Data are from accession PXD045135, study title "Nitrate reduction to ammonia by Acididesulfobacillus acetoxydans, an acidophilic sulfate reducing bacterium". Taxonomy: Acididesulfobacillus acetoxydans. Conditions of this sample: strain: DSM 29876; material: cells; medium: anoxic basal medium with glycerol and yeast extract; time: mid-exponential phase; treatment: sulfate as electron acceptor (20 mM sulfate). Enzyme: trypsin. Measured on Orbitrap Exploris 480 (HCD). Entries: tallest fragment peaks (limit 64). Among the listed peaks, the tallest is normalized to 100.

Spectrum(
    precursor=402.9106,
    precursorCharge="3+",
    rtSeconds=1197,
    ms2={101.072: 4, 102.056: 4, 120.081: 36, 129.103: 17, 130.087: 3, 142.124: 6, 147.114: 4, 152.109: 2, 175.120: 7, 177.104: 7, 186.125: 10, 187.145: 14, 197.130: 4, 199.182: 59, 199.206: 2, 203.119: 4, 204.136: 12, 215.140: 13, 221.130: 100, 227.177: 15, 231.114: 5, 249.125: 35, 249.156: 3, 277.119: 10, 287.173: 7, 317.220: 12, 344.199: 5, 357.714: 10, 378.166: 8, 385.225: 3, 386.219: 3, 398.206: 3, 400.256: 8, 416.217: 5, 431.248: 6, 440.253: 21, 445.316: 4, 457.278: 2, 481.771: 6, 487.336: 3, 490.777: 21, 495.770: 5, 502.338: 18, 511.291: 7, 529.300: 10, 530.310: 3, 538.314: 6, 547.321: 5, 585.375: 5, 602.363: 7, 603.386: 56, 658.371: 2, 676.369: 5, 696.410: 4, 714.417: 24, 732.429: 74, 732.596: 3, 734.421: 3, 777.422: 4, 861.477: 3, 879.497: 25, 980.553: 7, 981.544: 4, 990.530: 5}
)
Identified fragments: y1 147.11, y2 204.14, y3 317.22, y4 445.32, y5 502.34, y6 603.39, y7 732.43, y8 879.50, y8^2 440.25, y9 980.55, y9^2 490.78, y10^2 547.32, b2 227.18, y1-H2O 129.10, y1-NH3 130.09, y2-H2O 186.13, y6-H2O 585.38, y7-H2O 714.42, y7-H2O^2 357.71, y8-H2O^2 431.25, y9-H2O^2 481.77, y10-H2O^2 538.31, a2 199.18, int LT-CO 187.15, int LT-H2O 197.13, int LT 215.14, int TF-CO 221.13, int TF-H2O 231.11, int TF 249.13, int FE 277.12, int TGK 287.17, int TFE 378.17, int TGKI 400.26, int ETGK 416.22, imm. E 102.06, imm. F 120.08
Best hit: ILTFETGKIGK
Confidence: 0.99
Modifications: none
Theoretical neutral mass: 1205.7020 Da
Share of listed intensity explained: 85%
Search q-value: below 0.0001
Protein match: Polyribonucleotide nucleotidyltransferase (pnp, A0A8S0WH99)
Organism: Acididesulfobacillus acetoxydans
Measured neutral mass: 1205.710 Da
Order taken from the database: none